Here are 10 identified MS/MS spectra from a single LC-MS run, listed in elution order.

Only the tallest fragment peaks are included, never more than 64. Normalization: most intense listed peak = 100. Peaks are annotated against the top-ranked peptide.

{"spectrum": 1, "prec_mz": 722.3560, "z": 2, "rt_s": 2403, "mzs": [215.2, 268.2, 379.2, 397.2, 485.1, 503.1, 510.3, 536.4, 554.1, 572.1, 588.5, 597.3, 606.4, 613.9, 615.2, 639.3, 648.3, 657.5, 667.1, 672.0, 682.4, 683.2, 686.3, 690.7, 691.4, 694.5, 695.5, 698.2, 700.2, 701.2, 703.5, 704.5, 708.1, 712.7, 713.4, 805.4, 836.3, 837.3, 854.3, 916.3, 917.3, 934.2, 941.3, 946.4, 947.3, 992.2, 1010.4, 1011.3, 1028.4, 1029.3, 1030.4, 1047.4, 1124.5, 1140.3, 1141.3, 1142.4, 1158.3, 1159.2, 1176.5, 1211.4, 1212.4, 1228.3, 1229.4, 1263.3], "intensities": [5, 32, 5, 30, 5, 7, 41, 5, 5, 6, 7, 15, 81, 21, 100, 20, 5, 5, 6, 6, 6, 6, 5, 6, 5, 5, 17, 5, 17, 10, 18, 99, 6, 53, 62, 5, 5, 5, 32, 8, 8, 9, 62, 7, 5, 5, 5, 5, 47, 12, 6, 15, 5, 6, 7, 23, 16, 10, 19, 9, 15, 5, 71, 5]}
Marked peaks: y11^2+ = 615.2, y11 = 1229.4, prec-18^2+ = 713.4, y8 = 941.3, y9 = 1028.4, y4 = 510.3, y7 = 854.3, y2 = 268.2, y3 = 397.2, y10 = 1142.4, y5 = 639.3, b11 = 1176.5, b7-18 = 700.2, y11-17 = 1212.4, b10 = 1047.4, y9 isotope = 1029.3, b7-18 isotope = 701.2, y11-18 = 1211.4, b9 = 934.2, b9-18 = 916.3, b5 = 503.1, b6-18 = 572.1, y9-18 = 1010.4, b5-18 = 485.1, y7-18 = 836.3, y10-18 = 1124.5, b8 = 805.4
Match: TLSNSSQSELESR[Label:13C(6)] [99%]

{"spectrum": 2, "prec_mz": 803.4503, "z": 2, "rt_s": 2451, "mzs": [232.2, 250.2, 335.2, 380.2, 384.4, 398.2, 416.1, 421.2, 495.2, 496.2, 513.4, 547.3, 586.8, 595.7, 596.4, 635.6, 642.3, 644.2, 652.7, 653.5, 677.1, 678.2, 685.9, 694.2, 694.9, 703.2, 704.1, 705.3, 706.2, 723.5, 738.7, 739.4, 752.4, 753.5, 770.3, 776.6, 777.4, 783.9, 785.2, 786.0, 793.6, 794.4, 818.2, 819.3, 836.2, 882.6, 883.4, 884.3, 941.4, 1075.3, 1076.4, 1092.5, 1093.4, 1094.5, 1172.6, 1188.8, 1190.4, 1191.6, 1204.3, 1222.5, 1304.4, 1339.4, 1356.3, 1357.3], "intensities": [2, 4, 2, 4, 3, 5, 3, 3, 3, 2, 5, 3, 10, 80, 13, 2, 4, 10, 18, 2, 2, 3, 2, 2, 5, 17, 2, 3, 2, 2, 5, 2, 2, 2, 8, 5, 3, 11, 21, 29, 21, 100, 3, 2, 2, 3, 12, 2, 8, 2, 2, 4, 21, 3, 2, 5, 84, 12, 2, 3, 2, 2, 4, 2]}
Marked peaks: prec-18^2+ = 794.4, y10 = 1190.4, y10^2+ = 595.7, b10 or y9 = 1093.4, y11^2+ = 652.7, y12^2+ = 703.2, y10 isotope = 1191.6, y7 = 883.4, y10-18^2+ = 586.8, y11-18^2+ or y11-17^2+ = 644.2, y6 = 770.3, b4-18 = 398.2, y5 = 642.3, y2 = 250.2, b7-18 = 705.3, b4 = 416.1, b11 = 1222.5, y3 = 384.4, y9^2+ = 547.3, y10-18 = 1172.6, b10-18 = 1075.3, y7 isotope = 884.3, b8 = 836.2
Match: EATNPPIIQEEK[Label:13C(6)]PK[Label:13C(6)] [99%]

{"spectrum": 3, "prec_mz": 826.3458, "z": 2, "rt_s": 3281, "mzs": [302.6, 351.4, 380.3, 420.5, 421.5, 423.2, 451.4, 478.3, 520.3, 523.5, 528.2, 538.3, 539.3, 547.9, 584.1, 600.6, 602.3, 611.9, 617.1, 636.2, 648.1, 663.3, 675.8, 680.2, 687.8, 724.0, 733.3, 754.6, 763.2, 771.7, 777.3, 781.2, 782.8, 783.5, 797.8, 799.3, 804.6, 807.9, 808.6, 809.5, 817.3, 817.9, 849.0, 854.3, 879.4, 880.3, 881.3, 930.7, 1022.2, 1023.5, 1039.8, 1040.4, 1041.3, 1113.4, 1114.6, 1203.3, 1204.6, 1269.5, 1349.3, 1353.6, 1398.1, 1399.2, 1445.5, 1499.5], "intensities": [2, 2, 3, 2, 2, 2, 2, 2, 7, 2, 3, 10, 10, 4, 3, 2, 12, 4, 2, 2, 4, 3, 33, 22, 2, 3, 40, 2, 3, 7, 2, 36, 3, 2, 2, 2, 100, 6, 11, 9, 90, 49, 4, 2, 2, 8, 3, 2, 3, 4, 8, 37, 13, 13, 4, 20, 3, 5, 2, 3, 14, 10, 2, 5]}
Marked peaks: prec-18^2+ = 817.3, y11^2+ = 733.3, y8 = 1040.4, y6 = 781.2, y10^2+ = 675.8, y5 = 680.2, y9 = 1203.3, y8 isotope = 1041.3, y9^2+ = 602.3, y7 = 880.3, y4 = 520.3, b12 = 1499.5, b10 = 1269.5, b5 = 611.9, y8-17 = 1023.5, y7 isotope = 881.3, y6-18 = 763.2, a5 = 584.1, y8-18 = 1022.2, y12^2+ = 797.8
Match: GEDFYC[Carbamidomethyl]VTC[Carbamidomethyl]HETK[Label:13C(6)] [99%]

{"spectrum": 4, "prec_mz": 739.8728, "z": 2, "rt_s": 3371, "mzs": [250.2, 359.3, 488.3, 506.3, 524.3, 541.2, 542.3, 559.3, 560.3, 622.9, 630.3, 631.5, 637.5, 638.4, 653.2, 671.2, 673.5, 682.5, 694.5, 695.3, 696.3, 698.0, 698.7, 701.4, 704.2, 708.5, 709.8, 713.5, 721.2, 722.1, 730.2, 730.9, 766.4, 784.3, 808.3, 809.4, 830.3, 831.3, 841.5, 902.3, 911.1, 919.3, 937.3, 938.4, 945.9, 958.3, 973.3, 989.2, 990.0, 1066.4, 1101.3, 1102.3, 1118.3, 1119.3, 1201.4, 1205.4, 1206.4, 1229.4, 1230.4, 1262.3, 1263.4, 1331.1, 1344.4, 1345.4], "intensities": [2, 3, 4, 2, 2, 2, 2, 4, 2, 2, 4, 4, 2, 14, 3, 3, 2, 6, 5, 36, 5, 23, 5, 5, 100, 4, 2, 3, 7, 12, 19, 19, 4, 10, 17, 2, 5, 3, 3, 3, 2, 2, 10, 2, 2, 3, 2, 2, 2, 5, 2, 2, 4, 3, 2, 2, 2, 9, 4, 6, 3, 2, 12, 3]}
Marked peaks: y6 = 695.3, prec-18^2+ = 730.9, y7 = 808.3, y5 = 638.4, y11 = 1344.4, y8 = 937.3, b6 = 784.3, y10 = 1229.4, y6 isotope = 696.3, y9 = 1066.4, b6-18 = 766.4, y10 isotope = 1230.4, b5 = 671.2, y11 isotope = 1345.4, b7 = 841.5, b5-18 = 653.2, y7 isotope = 809.4, y4 = 541.2
Match: K[Label:13C(6)]DYEEIGPSIC[Carbamidomethyl]R[Label:13C(6)] [99%]

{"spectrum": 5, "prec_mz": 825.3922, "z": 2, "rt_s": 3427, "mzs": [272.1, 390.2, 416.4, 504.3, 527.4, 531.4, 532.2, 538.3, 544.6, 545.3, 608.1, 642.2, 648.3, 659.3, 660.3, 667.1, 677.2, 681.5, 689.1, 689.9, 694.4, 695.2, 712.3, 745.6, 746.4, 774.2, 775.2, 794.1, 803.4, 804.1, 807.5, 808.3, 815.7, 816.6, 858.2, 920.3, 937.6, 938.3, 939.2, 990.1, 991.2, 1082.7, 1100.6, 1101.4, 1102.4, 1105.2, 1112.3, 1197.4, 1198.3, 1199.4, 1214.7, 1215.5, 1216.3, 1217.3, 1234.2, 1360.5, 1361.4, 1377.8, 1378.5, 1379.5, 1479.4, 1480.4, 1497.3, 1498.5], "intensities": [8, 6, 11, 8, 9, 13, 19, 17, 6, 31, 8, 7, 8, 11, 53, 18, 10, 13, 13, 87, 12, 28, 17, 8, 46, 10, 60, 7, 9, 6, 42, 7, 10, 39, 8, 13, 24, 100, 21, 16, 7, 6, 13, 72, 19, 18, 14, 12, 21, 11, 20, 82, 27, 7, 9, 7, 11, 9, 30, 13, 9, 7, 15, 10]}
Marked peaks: y7 = 938.3, y10^2+ = 689.9, y9 = 1215.5, y8 = 1101.4, y6 = 775.2, y5 = 660.3, y11^2+ = 746.4, prec-18^2+ = 816.6, y4 = 545.3, y10 = 1378.5, b6-17 = 695.2, y9 isotope = 1216.3, y7 isotope = 939.2, b5-17 = 532.2, y8 isotope = 1102.4, b6 = 712.3, y10 isotope = 1379.5, y7-18 = 920.3, y9-18 = 1197.4, y10-17 = 1361.4, b7-17 = 858.2, y9^2+ = 608.1, b3 = 272.1, y10-18 = 1360.5, y5-18 = 642.2
Match: TGLYNYYDDEK[Label:13C(6)]EK[Label:13C(6)] [99%]

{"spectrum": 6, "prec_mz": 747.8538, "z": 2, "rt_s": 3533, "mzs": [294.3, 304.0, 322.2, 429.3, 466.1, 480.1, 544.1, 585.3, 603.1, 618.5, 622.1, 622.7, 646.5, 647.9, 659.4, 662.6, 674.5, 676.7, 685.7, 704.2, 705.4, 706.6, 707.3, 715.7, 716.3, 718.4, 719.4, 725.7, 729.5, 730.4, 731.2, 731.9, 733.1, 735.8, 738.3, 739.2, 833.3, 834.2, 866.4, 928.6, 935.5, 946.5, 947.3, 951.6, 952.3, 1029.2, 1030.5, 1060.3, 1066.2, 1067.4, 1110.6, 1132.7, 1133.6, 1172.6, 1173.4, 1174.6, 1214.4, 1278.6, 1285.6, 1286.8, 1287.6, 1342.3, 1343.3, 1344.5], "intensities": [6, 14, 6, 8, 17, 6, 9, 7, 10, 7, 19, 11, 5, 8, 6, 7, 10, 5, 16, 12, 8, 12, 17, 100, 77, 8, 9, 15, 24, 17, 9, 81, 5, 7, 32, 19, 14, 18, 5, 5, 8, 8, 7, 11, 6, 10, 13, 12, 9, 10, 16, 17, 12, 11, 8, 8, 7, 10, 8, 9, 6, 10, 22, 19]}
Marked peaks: y9 = 1132.7, y4 = 466.1, y7 = 833.3, y9 isotope = 1133.6, b11 = 1342.3, y5 = 603.1, b8 = 1029.2, y11^2+ = 674.5, y8 = 946.5, y6 = 718.4, y5-18 = 585.3, y8-18 = 928.6
Match: FSQWLDDHPSEK[Label:13C(6)] [90%]

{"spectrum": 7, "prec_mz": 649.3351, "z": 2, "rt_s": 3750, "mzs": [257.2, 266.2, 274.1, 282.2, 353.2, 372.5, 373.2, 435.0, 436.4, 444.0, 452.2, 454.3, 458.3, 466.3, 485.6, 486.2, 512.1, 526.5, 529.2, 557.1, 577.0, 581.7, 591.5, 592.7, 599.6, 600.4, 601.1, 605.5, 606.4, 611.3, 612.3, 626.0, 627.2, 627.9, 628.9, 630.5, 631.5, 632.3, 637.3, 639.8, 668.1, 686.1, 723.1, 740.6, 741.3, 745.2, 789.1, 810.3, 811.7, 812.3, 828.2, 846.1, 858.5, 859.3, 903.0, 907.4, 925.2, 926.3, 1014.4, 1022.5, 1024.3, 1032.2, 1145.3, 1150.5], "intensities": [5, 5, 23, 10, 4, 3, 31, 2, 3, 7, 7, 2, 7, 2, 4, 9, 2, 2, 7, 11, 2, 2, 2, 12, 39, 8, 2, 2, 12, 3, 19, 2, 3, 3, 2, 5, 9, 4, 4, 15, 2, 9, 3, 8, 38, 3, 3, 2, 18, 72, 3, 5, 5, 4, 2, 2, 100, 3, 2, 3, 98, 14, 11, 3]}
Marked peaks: y8 = 925.2, y9 = 1024.3, y7 = 812.3, y6 = 741.3, b3 = 373.2, b2 = 274.1, y5 = 612.3, b9 = 1032.2, y10^2+ = 592.7, b10 = 1145.3, b5 = 557.1, b6 = 686.1, b4 = 486.2, y4 = 452.2, a4 = 458.3, y2 = 266.2, b7 = 846.1, b7-18 = 828.2, y8 isotope = 926.3, b6-18 = 668.1, b9-18 = 1014.4, y8-18 = 907.4
Match: LC[Carbamidomethyl]VIAEC[Carbamidomethyl]GELK[Label:13C(6)] [99%]

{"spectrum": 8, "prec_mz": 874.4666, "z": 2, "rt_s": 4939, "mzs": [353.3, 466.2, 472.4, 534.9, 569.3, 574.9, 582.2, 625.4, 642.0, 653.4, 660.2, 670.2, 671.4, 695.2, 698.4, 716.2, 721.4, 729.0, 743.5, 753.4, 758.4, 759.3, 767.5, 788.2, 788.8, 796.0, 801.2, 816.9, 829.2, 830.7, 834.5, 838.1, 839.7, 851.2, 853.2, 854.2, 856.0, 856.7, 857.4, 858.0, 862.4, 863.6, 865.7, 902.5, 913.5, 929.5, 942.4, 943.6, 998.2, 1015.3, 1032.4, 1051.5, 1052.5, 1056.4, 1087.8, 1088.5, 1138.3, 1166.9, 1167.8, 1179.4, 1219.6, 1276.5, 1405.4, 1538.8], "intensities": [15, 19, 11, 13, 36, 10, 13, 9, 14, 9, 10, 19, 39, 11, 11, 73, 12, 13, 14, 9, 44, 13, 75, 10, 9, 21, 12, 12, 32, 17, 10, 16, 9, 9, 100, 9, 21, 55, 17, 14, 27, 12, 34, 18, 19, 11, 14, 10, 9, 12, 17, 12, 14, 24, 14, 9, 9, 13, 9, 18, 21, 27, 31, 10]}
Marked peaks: y13^2+ = 767.5, y6 = 716.2, y13-18^2+ = 758.4, y5 = 569.3, prec-18^2+ = 865.7, y7 = 829.2, y12 = 1405.4, y11 = 1276.5, y9 = 1056.4, y10 = 1219.6, b10 = 1179.4, b9 = 1032.4, y3 = 353.3, y8 = 942.4, b9-17 = 1015.3, y8 isotope = 943.6, b7-18 = 788.2
Match: TLQEGYNLLFSESLK[Label:13C(6)] [99%]

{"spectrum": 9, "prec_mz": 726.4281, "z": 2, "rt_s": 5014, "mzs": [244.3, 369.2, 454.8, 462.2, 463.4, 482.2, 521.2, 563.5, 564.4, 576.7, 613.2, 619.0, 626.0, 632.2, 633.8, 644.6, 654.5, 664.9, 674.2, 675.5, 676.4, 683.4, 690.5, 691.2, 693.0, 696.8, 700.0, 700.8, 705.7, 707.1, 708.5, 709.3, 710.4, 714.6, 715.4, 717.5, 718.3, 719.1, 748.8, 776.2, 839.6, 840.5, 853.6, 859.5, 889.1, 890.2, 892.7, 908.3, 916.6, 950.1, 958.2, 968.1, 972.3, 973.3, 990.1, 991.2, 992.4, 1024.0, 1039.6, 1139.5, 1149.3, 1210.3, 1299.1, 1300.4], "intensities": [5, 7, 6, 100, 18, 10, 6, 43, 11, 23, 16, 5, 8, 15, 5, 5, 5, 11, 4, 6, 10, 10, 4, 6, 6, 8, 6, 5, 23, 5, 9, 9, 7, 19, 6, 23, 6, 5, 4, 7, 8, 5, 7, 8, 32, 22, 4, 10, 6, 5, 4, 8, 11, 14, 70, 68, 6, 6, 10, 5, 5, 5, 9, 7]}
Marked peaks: y4 = 462.2, y5 = 563.5, b8 = 889.1, prec-18^2+ = 717.5, b8 isotope = 890.2, y4 isotope = 463.4, b6 = 613.2, b9-18 = 972.3, y5 isotope = 564.4, y9 = 1039.6, y6 = 676.4, y7 = 839.6, b7 = 776.2, y7 isotope = 840.5
Match: ALEVAEYLTPVLK[Label:13C(6)] [99%]

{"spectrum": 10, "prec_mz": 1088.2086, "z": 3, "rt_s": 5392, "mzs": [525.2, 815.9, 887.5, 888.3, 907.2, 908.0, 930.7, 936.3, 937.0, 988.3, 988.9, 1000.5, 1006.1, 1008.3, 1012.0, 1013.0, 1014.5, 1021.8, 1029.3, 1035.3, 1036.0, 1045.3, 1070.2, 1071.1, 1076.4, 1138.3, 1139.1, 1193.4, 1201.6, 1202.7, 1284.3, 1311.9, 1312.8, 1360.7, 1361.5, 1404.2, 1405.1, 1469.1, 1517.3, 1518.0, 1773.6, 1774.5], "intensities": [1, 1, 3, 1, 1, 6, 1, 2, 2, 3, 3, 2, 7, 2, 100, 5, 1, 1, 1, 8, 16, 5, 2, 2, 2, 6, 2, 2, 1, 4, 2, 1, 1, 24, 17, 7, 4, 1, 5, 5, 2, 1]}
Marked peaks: y29^3+ = 1012.0, y26^2+ = 1360.7, y30^3+ or y21-18^2+ = 1036.0, y27^2+ = 1404.2, y22^2+ = 1138.3, y21^2+ = 1045.3, y29^2+ = 1517.3, y20^2+ = 988.9, y18^2+ = 887.5, b10 = 988.3
Match: SAAPESPGYQWLSDGSGVFEIAEASGVR[Label:13C(6)]PGTK[Label:13C(6)] [90%]

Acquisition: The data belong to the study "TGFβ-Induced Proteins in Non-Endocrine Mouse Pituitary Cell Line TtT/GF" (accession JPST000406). Sample: Mus musculus. The study asks which proteins are induced by TGFβ in the mouse pituitary cell line TtT/GF, which has folliculostellate and pericyte-like properties. SILAC was used: vehicle-treated cells in light medium were mixed with heavy-labelled cells treated with TGFβ or with the TGFβ receptor I inhibitor SB431542, in three experiments, with fractionated samples measured twice. TtT/GF cells SILAC-labelled (light Arg/Lys vs 13C6 Arg/Lys); vehicle (light) mixed with TGFβ or SB431542 (heavy) samples; proteins fractionated into about 24 fractions; LC-MS/MS on LTQ Orbitrap. Sample details: strain: TtT/GF; material: cultured cells; silac mix: vehicle (light) and TGFβ (heavy); fraction: fraction 4. Enzymatic digestion was performed using trypsin. Measured on LTQ Orbitrap. Low-resolution MS/MS; allow 0.5 m/z on fragment masses.